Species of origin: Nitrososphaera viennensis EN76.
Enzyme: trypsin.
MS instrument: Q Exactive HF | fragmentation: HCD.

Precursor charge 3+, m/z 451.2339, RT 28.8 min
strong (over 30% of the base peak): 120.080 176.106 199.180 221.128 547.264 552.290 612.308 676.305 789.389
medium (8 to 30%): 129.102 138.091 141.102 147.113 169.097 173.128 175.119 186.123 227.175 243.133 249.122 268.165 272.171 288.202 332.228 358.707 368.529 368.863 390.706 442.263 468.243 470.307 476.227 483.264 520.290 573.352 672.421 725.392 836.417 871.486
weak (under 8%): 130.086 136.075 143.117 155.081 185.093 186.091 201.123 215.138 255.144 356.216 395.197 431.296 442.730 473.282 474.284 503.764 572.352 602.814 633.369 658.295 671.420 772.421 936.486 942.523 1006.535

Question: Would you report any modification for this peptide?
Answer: Yes, it has oxidation on M6.

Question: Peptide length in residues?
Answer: Residues: 12.

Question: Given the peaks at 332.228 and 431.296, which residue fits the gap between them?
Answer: It works out to 99.068, which fits valine (V) (residue mass 99.068).

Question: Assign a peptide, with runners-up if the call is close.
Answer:
* FTPAVM(ox)EEVGKK	confident, 99%

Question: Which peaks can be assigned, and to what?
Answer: {"y10(2+)": 552.290, "a2": 221.128, "F immonium": 120.080, "b2": 249.122, "y1-H2O": 129.102, "y10-CH4SO(2+)": 520.290, "y10(3+) 13C": 368.863, "y7": 836.417, "y10(3+)": 368.529, "y3": 332.228, "y8-CH4SO": 871.486, "internal PAV": 268.165, "y1": 147.113, "y8(2+)": 468.243, "y4": 431.296, "y9-CH4SO": 942.523, "y11(2+)": 602.814, "y9(2+)": 503.764, "y7-CH4SO": 772.421, "y1-NH3": 130.086}